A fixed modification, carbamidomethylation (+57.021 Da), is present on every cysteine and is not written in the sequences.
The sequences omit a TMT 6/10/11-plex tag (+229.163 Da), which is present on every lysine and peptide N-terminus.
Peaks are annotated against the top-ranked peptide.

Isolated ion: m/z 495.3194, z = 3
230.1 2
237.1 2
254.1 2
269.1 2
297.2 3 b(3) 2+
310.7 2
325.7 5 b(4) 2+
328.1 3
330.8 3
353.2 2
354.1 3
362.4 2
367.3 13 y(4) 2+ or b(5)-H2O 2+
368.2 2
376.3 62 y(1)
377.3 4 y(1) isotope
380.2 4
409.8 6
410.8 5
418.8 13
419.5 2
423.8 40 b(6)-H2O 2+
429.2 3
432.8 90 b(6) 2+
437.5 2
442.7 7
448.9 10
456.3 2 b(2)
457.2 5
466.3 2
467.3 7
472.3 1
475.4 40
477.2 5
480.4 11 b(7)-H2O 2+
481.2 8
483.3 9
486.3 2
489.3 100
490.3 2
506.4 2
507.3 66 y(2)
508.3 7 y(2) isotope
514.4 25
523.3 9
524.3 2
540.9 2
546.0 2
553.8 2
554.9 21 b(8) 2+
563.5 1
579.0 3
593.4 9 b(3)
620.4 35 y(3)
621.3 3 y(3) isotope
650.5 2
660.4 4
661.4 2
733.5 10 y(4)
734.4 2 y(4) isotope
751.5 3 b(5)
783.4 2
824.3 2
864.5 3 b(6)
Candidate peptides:
#1 LLHGTLIMK: 99%
Chemical formula: C63[13C]8H124N14[15N]2O15S
Cleavages seen: 7 of 8
Organism: Homo sapiens

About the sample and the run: The origin of the sample is Homo sapiens. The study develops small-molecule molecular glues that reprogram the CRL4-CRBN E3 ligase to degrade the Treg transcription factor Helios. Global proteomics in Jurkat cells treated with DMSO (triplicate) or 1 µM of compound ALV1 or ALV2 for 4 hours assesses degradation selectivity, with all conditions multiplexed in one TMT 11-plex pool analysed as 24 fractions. Recorded for this sample: run type: fraction series; strain: Jurkat; material: cells; health: T-cell acute lymphoblastic leukemia cell line; time: 4 hours; tmt channels: vehicle (DMSO) x3, ALV1 1 µM, ALV2 1 µM; fraction: 6. The digesting enzyme was trypsin. Recorded with CID fragmentation (instrument: Orbitrap Fusion Lumos). The fragment scans are low resolution (about ±0.5 m/z).